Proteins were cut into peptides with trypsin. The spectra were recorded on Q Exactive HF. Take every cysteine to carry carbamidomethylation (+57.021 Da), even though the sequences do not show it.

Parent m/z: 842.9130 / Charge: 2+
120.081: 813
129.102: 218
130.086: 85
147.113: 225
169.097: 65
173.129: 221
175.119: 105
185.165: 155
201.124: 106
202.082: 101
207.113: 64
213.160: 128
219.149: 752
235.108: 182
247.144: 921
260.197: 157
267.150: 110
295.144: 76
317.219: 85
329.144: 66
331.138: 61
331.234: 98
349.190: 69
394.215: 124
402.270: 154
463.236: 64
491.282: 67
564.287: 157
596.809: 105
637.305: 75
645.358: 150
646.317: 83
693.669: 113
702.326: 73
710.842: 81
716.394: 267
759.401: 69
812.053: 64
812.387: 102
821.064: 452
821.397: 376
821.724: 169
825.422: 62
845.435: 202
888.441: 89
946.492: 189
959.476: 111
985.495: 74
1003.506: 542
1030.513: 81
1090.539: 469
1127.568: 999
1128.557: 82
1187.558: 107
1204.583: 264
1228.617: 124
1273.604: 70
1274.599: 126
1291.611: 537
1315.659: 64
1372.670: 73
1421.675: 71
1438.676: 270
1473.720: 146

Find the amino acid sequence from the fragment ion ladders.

With a charge of 2+, the precursor at m/z 842.9130 amounts to 1683.811 Da as a neutral molecule.

y series, C-terminal end first, starting from the mass of water plus a proton (19.018):
y1 147.113: +128.095 = K
y2 260.197: +113.084 = L/I
y3 331.234: +71.037 = A
y4 402.270: +71.036 = A
y6 645.358: +243.088 = a gap consistent with D + Q, or E + N, or G + W
y7 716.394: +71.036 = A
y8 845.435: +129.041 = E
y9 946.492: +101.057 = T
y10 1003.506: +57.014 = G
y11 1090.539: +87.033 = S
y12 1204.583: +114.044 = N
y13 1291.611: +87.028 = S
y14 1438.676: +147.065 = F
Step from the last y ion to MH+: 246.14 = a gap consistent with F + V

b ladder from the N-terminus, baseline proton = 1.007:
b2 247.144: +246.137 = a gap consistent with F + V
b3 394.215: +147.071 = F

Putting the steps together: [gap 246.137]FSNSGTEA[gap 243.088]AALK. This is not a full sequence. Read L as L or I.

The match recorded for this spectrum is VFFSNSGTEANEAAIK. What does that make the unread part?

The gap of 246.137 is VF, calculated 246.137.
The gap of 243.088 is NE, calculated 243.086.
Calculated mass 1683.810 Da; observed 1683.811 Da.

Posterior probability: 0.99
Interpreted peaks:
120.081,F immonium
129.102,y1-18
130.086,y1-17
147.113,y1
202.082,int. SN
207.113,int. FS-28
219.149,a2
235.108,int. FS
247.144,b2
260.197,y2
267.150,int. FF-28
295.144,int. FF
331.234,y3
394.215,b3
402.270,y4
463.236,b4-18
637.305,y13-18^2+
645.358,y6
646.317,y13^2+
710.842,y14-18^2+
716.394,y7
845.435,y8
946.492,y9
985.495,y10-18
1003.506,y10
1090.539,y11
1187.558,y12-17
1204.583,y12
1273.604,y13-18
1274.599,y13-17
1291.611,y13
1438.676,y14